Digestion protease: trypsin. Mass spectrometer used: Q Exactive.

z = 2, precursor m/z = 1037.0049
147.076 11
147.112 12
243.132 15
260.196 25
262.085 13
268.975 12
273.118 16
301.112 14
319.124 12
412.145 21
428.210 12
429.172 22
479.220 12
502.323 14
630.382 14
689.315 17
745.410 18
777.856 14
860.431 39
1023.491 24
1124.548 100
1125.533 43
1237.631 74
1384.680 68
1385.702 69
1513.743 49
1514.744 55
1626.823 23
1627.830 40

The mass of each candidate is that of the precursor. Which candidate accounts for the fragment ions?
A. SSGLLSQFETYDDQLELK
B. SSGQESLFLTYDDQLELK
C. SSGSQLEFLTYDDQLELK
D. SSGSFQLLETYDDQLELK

The answer is C, SSGSQLEFLTYDDQLELK.

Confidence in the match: 0.99
Peak assignments:
mz,ion
1124.548,y9
1237.631,y10
1384.680,y11
1514.744,y12 isotope
1513.743,y12
1627.830,y13 isotope
860.431,y7
260.196,y2
1023.491,y8
1626.823,y13
429.172,b5-H2O
745.410,y6
689.315,b7
273.118,int(GSQ)
243.132,int(LE)
301.112,b4-H2O
502.323,y4
630.382,y5
147.112,y1
319.124,b4
147.076,a2